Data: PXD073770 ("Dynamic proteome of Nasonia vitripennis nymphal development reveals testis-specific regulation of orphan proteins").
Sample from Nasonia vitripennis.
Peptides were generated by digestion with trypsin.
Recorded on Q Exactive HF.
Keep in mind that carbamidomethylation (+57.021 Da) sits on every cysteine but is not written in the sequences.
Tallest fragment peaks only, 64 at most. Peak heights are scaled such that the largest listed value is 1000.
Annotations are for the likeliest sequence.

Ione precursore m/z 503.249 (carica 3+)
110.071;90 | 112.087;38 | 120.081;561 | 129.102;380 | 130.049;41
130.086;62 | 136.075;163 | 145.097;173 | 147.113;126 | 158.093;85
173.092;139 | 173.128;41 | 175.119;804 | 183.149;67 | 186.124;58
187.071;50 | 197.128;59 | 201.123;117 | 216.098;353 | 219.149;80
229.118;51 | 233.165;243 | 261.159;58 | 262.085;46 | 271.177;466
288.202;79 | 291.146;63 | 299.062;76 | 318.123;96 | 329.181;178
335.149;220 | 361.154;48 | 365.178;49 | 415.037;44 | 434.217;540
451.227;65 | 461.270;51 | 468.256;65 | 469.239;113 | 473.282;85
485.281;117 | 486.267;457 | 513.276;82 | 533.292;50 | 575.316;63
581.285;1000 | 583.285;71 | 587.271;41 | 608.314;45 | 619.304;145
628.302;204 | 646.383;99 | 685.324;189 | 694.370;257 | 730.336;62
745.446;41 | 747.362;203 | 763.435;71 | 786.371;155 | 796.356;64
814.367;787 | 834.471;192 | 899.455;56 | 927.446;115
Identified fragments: 112.087 is Imm-R-NH3, 120.081 is Imm-F, 158.093 is y1-NH3, 175.119 is y1, 187.071 is int. GE, 233.165 is int. IF-CO, 261.159 is int. IF, 291.146 is y4²⁺, 318.123 is y2-NH3, 335.149 is y2, 434.217 is y3, 485.281 is a5, 513.276 is b5, 581.285 is y4, 628.302 is b6, 685.324 is b7, 694.370 is y5, 786.371 is a8, 796.356 is b8-H2O, 814.367 is b8, 899.455 is a9, 927.446 is b9
Rank 1: GGRLEDGEIFVCR 99%
Modifications: only the fixed ones
Molecular formula: C63H102N20O21S
Share of listed intensity explained: 54%
Cleavages seen: 8 of 12
Precursor neutral mass: 1506.725 Da